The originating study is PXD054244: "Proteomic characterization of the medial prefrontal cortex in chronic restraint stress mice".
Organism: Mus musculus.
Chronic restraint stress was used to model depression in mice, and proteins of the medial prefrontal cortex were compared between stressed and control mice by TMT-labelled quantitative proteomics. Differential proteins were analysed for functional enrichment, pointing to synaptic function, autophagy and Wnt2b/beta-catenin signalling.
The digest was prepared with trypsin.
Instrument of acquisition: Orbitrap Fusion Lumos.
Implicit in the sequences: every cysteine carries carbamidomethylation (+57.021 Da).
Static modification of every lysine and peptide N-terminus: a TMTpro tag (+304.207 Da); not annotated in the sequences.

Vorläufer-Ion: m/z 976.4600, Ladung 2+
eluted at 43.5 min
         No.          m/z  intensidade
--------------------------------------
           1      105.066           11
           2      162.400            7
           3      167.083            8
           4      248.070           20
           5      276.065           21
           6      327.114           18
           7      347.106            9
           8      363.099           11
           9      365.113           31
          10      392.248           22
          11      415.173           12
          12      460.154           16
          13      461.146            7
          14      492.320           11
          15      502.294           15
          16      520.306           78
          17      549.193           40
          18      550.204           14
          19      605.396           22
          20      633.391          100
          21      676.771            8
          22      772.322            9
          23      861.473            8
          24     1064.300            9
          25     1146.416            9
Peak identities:
y3: 365.113
y5: 549.193
b1: 392.248
b2: 520.306
b3: 633.391
y3-H2O: 347.106
b2-H2O: 502.294
a3: 605.396
int(SC): 248.070
int(CD): 276.065
int(SCD): 363.099
int(PSCD): 460.154
Likeliest peptide: SQLPMEGLDQPSCDA
Confidence in the match: 0.90
Modifications: only the fixed ones | Elemental formula: C74[13C]7H131N19[15N]2O30S2 | Calculated mass: 1950.8988 Da | Precursor mass error: +3.4 ppm | Backbone bonds with an ion: 5 of 14 | Order taken from the database: P4-Q10, P11-S12, C13-A15